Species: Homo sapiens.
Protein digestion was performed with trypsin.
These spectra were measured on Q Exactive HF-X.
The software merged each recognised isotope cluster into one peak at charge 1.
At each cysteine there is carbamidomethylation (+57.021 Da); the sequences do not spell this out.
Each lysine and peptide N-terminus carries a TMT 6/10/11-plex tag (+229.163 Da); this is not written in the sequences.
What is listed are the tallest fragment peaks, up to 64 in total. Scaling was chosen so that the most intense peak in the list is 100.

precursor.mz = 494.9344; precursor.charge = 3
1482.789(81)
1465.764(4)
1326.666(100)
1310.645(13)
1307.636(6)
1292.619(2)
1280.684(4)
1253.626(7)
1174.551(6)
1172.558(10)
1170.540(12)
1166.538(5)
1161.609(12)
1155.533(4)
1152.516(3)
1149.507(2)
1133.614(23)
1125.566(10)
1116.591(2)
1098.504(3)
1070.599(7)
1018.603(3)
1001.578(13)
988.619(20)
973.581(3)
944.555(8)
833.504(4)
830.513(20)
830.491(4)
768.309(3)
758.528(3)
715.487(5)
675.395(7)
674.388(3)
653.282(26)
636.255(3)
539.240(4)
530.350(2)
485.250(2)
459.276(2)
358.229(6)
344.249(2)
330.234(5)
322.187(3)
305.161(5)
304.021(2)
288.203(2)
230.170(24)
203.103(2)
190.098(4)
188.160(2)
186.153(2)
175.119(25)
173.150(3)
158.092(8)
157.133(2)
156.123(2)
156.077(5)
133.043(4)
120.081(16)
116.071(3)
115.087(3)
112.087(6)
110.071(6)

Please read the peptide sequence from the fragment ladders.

A neutral mass of 1481.781 Da follows from the precursor at m/z 494.9344 with charge 3+.

With water plus a proton (19.018) as the starting point, the y ladder from the C-terminus reads:
y1 175.119: +156.101 = R
y2 322.187: +147.068 = F
y4 539.240: +217.053 = tentatively C(+57.02) + G, order unknown
y5 653.282: +114.042 = N
y6 768.309: +115.027 = D
y7 1125.566: +357.257 = K(+229.16)
What is left from the last y ion to MH+: 357.22 = Q with the terminal +229.16

b series, N-terminal residue first, counted from a proton (1.007):
b1 358.229: +357.222 = Q with the terminal +229.16
b2 715.487: +357.258 = K(+229.16)
b3 830.513: +115.026 = D
b4 944.555: +114.042 = N
b5 1001.578: +57.023 = G
b6 1161.609: +160.031 = C(+57.02)
Delta (MH+ - H2O - last b): 303.17 = tentatively F + R, order unknown

Result: QKDNGCFR, 1481.781 Da (calculated).

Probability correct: 99%
Fragment annotation:
175.12	y1
322.19	y2
539.24	y4
653.28	y5
768.31	y6
1125.57	y7
358.23	b1
715.49	b2
830.51	b3
944.56	b4
1001.58	b5
1161.61	b6
158.09	y1-NH3
305.16	y2-NH3
636.26	y5-NH3
330.23	a1
973.58	a5
1133.61	a6
1482.79	precursor
112.09	R-NH3 immonium
120.08	F immonium
133.04	C(cam) immonium
230.17	whole tag